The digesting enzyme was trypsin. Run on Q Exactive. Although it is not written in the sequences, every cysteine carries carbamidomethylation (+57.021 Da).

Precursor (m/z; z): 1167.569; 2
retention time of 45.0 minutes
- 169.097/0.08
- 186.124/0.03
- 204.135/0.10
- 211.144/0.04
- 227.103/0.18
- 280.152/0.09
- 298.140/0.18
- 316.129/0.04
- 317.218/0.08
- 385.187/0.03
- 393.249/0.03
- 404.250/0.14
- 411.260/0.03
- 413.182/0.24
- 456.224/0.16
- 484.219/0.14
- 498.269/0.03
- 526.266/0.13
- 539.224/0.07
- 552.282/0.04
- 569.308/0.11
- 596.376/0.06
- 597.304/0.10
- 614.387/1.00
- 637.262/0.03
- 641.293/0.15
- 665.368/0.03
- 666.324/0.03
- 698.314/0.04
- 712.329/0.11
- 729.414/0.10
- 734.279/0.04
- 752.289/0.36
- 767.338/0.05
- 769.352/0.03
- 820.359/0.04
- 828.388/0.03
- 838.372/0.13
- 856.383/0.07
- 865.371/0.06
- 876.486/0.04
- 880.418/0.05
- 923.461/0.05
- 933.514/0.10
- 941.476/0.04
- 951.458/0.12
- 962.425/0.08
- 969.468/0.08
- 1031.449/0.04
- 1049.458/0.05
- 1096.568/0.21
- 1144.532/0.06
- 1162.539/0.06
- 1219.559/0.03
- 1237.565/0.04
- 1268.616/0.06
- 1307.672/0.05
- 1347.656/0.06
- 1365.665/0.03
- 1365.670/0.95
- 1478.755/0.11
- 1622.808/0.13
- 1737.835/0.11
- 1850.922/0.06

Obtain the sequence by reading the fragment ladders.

Precursor neutral mass is 2333.123 Da (m/z 1167.569, charge state 2+).

With water plus a proton (19.018) as the starting point, the y ladder from the C-terminus reads:
y2 204.135: +185.117 = a mass that would fit G + K
y3 317.218: +113.083 = L/I
y4 404.250: +87.032 = S
y6 614.387: +210.137 = a mass that would fit L/I + P
y7 729.414: +115.027 = D
y8 876.486: +147.072 = F
y9 933.514: +57.028 = G
y10 1096.568: +163.054 = Y
y12 1268.616: +172.048 = a mass that would fit D + G
y13 1365.670: +97.054 = P
y14 1478.755: +113.085 = L/I
y16 1622.808: +144.053 = a mass that would fit G + S
y17 1737.835: +115.027 = D
y18 1850.922: +113.087 = L/I
From the last y ion to the whole peptide (MH+): 483.21 = a stretch of undetermined residues

b ladder (N-terminus first), start = proton (1.007):
b2 169.097: +168.090 = a mass that would fit A + P
b3 298.140: +129.043 = E
b4 484.219: +186.079 = W
b5 597.304: +113.085 = L/I
b6 712.329: +115.025 = D
b7 769.352: +57.023 = G
b8 856.383: +87.031 = S
b9 969.468: +113.085 = L/I

What the steps support is [168.090]EWLDGSLP[172.048]YGFD[210.137]SL[185.117]; they leave the rest open. Each L may be isoleucine.

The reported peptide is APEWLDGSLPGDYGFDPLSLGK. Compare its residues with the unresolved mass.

168.090: AP, 168.090 by calculation
172.048: GD, 172.048 by calculation
210.137: PL, 210.137 by calculation
185.117: GK, 185.116 by calculation
The whole peptide comes to 2333.122 Da, against 2333.123 measured.

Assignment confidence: high, 99%
Fragment matches: 169.097 = b2, 186.124 = y2-H2O, 204.135 = y2, 211.144 = LP internal, 227.103 = PE internal, 298.140 = b3, 316.129 = EW internal, 317.218 = y3, 404.250 = y4, 411.260 = PLSL internal, 413.182 = PEW internal, 456.224 = a4, 484.219 = b4, 526.266 = PEWL internal, 569.308 = a5, 596.376 = y6-H2O, 597.304 = b5, 614.387 = y6, 637.262 = PGDYGF internal, 641.293 = PEWLD internal, 698.314 = PEWLDG internal, 712.329 = b6, 729.414 = y7, 769.352 = b7, 828.388 = a8, 838.372 = b8-H2O, 856.383 = b8, 876.486 = y8, 933.514 = y9, 941.476 = a9, 951.458 = b9-H2O, 969.468 = b9, 1096.568 = y10, 1268.616 = y12, 1347.656 = y13-H2O, 1365.670 = y13, 1478.755 = y14, 1622.808 = y16, 1737.835 = y17, 1850.922 = y18